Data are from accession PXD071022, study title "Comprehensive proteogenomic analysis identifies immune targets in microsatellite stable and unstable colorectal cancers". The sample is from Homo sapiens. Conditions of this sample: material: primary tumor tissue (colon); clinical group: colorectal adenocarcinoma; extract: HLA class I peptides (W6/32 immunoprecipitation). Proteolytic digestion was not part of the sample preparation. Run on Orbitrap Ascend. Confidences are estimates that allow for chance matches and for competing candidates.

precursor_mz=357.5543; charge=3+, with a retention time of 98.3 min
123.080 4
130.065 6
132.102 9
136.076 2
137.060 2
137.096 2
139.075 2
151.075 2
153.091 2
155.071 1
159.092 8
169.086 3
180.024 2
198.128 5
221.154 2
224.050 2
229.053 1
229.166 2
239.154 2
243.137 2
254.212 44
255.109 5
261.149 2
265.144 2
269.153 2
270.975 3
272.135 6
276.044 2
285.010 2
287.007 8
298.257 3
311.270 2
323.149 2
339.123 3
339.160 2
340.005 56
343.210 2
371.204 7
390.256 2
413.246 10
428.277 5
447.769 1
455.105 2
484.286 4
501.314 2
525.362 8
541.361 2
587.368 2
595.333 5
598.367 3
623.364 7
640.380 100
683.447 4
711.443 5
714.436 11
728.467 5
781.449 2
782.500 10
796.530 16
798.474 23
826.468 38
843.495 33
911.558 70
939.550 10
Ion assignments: y1 +L (132.102), y4 +RWI (587.368), b2 +DR (272.135), b3 +V (371.204), b4 +I (484.286), b6 +RW (826.468), b7 +I (939.550), b2-17 (255.109), b5-17 (623.364), a3 (343.210), a6 (798.474), a7 (911.558), internal RVIR (525.362), imm W (159.092)
Possible peptides:
  DRVIRWIL (very high)
Elemental formula: C50H83N15O11; Monoisotopic mass: 1069.6396 Da; Mass error: +1.3 ppm; Explained intensity: 34%; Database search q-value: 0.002; From protein: Liprin-alpha-1 (PPFIA1, Q13136); Position in protein: 1054-1061; Organism: Homo sapiens; Stretches of unproven order: D1-R2, R5-W6